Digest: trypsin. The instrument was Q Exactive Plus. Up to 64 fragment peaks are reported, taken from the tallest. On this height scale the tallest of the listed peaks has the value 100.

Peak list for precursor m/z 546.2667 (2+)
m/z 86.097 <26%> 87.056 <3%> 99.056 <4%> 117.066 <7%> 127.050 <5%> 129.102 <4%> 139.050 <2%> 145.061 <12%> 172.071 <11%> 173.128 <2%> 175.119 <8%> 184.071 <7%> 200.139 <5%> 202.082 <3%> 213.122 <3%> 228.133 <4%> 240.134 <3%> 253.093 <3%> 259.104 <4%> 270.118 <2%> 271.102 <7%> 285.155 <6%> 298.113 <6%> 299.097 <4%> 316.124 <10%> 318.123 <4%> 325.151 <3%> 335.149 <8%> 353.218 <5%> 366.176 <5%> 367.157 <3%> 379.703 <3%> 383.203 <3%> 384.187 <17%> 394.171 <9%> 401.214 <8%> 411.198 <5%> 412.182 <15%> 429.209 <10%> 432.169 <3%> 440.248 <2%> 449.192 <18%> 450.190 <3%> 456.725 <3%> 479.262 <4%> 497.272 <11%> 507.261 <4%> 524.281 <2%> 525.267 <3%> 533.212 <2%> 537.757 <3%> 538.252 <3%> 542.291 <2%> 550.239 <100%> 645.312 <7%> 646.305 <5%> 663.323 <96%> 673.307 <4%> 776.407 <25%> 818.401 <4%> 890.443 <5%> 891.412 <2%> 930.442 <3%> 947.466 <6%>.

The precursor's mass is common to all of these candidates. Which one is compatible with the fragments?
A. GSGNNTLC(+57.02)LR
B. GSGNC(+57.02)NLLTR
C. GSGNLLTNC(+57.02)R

GSGNLLTNC(+57.02)R, choice C.

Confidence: confident, 99%
Peak labels:
- y(1), 175.119
- y(2), 335.149
- y(3), 449.192
- y(4), 550.239
- y(5), 663.323
- y(6), 776.407
- y(7), 890.443
- y(8), 947.466
- b(2), 145.061
- b(3), 202.082
- b(4), 316.124
- b(5), 429.209
- b(6), 542.291
- y(2)-NH3, 318.123
- y(3)-NH3, 432.169
- y(4)-NH3, 533.212
- y(5)-H2O, 645.312
- y(6)-H2O(2+), 379.703
- y(8)-NH3, 930.442
- b(2)-H2O, 127.050
- b(3)-H2O, 184.071
- b(4)-H2O, 298.113
- b(4)-NH3, 299.097
- b(5)-H2O, 411.198
- b(5)-NH3, 412.182
- b(6)-H2O, 524.281
- b(6)-NH3, 525.267
- a(2), 117.066
- a(5), 401.214
- p-NH3(2+), 537.757
- int. GN, 172.071
- int. NL-CO, 200.139
- int. NL, 228.133
- int. SGN, 259.104
- int. GNL, 285.155
- L/I immonium, 86.097
- N immonium, 87.056